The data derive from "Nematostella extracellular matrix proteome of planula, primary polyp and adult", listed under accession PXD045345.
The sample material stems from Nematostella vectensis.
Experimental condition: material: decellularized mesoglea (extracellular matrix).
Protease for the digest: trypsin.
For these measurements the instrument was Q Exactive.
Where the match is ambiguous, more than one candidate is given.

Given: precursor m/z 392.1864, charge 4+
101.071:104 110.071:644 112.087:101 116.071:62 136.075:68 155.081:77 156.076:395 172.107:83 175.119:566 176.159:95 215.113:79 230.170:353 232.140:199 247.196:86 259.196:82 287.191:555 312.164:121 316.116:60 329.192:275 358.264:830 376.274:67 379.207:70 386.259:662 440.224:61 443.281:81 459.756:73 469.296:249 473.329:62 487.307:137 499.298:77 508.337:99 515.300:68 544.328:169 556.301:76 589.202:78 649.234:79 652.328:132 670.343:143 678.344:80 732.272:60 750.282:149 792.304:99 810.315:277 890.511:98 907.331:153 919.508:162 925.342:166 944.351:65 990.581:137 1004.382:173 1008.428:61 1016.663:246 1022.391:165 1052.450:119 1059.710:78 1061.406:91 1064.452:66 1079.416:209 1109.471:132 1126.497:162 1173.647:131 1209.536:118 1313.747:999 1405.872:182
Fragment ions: 175.119 y1 +R | 232.140 y2 +G | 329.192 y3 +P | 925.342 y9 | 1022.391 y10 +P | 1079.416 y11 +G | 287.191 b1 +[TMT6plex]-G | 386.259 b2 +V | 487.307 b3 +T | 544.328 b4 +G | 1052.450 b9 | 1109.471 b10 +G | 215.113 y2-NH3 | 312.164 y3-NH3 | 440.224 y4-NH3 | 907.331 y9-H2O | 1004.382 y10-H2O | 1061.406 y11-H2O | 469.296 b3-H2O | 259.196 a1 | 358.264 a2 | 155.081 int(GP) | 101.071 imm. Q | 112.087 imm. R-NH3 | 230.170 cleaved tag
Best candidate: [TMT6plex]-GVTGPDGSNGQPGR with a calcium ion in place of two protons (+37.947 Da); the site is not settled (90%)